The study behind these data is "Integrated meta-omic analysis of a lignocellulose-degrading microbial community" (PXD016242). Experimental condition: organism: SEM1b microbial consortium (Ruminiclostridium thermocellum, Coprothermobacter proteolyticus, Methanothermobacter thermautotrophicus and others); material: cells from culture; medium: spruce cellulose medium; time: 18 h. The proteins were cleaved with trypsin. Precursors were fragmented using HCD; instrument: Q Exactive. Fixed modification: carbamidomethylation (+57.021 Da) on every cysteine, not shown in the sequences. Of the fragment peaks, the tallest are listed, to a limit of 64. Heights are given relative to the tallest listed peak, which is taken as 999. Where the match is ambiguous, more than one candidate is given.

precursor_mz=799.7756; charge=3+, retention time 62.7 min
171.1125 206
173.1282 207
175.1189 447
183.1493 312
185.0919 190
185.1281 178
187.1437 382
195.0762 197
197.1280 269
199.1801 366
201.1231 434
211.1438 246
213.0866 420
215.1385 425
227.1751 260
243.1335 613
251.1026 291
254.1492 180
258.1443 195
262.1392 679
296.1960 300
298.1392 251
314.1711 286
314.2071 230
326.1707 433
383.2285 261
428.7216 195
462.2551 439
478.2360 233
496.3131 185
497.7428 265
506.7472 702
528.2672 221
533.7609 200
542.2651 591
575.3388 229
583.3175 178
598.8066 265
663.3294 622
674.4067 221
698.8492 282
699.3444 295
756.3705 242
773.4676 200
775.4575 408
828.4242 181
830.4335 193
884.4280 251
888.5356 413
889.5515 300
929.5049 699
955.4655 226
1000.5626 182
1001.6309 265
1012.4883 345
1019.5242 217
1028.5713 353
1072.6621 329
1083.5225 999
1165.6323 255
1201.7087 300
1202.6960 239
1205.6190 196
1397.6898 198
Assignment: SM[Oxidation]TGHLLGAAGAIEAIITVLSIKD
Chance of being right: 90%
Also possible: SMTGH[Oxidation]LLGAAGAIEAIITVLSIKD 5%
Positional isomers that this scan does not fully resolve.
Elemental formula: C105H181N27O34S
Monoisotopic mass: 2396.2985 Da
Error: +2.7 ppm
Explained intensity: 64%
Organism: Acetivibrio thermocellus
Residues whose order the peaks leave open: S1-L7, G8-A9, S21-I22, K23-D24
Peak labels (top candidate):
171.1125 206 int LG
173.1282 207 int TV-CO
175.1189 447 none
183.1493 312 none
185.0919 190 none
185.1281 178 int AI
187.1437 382 int IT-CO
195.0762 197 none
197.1280 269 int IT-H2O
199.1801 366 int LL-CO
201.1231 434 int TV
211.1438 246 none
213.0866 420 none
215.1385 425 int IT
227.1751 260 int LL
243.1335 613 int IE
251.1026 291 none
254.1492 180 none
258.1443 195 none
262.1392 679 y2
296.1960 300 int ITV-H2O
298.1392 251 none
314.1711 286 int AIE
314.2071 230 int ITV
326.1707 433 none
383.2285 261 none
428.7216 195 none
462.2551 439 y4
478.2360 233 b10^2
496.3131 185 none
497.7428 265 b11-H2O^2
506.7472 702 b11^2
528.2672 221 none
533.7609 200 none
542.2651 591 b12^2
575.3388 229 y5
583.3175 178 none
598.8066 265 b13^2
663.3294 622 b14^2
674.4067 221 y6
698.8492 282 b15^2
699.3444 295 b15^2 13C
756.3705 242 b7
773.4676 200 none
775.4575 408 y7
828.4242 181 none
830.4335 193 none
884.4280 251 b9
888.5356 413 y8
889.5515 300 none
929.5049 699 none
955.4655 226 b10
1000.5626 182 none
1001.6309 265 y9
1012.4883 345 b11
1019.5242 217 b12-CH4SO
1028.5713 353 none
1072.6621 329 y10
1083.5225 999 b12
1165.6323 255 none
1201.7087 300 y11
1202.6960 239 none
1205.6190 196 none
1397.6898 198 none